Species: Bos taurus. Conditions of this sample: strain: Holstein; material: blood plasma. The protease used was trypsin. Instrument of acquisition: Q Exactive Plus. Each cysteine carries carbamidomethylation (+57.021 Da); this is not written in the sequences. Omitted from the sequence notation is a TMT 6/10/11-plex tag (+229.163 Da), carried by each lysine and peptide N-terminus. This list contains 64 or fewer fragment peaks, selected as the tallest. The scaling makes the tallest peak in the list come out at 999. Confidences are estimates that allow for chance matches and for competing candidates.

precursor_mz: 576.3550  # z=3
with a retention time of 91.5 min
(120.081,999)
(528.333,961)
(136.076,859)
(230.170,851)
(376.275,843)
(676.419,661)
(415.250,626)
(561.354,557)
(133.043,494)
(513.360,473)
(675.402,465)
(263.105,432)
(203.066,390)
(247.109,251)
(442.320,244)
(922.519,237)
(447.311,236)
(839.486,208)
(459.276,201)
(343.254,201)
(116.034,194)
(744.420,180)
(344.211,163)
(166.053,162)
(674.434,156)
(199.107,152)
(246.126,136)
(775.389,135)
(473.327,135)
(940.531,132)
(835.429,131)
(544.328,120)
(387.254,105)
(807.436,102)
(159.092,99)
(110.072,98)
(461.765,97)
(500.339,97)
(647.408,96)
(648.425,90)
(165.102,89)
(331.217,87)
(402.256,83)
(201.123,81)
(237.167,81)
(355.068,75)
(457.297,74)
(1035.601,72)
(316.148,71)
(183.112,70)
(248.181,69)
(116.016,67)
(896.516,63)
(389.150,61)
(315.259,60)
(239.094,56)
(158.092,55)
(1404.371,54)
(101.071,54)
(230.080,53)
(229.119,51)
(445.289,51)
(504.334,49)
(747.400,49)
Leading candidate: LVAYYTLINAK, 0.99
Mods: only the fixed ones; Monoisotopic mass: 1726.0435 Da; Explained intensity: 42%; Cleavages seen: 10 of 10; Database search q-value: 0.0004; Source protein: Complement C3 (C3, Q2UVX4); Position in protein: 529-539; Taxon: Bos taurus; Precursor neutral mass: 1726.043 Da; Order taken from the database: none
Labelled peaks: 136.076: imm(Y) | 230.170: tag ion | 315.259: a1 | 343.254: b1 | 376.275: y1 | 442.320: b2 | 447.311: y2 | 513.360: b3 | 544.328: y3-NH3 | 561.354: y3 | 648.425: a4 | 674.434: y4 | 676.419: b4 | 839.486: b5 | 922.519: b6-H2O | 940.531: b6 | 1035.601: b7-H2O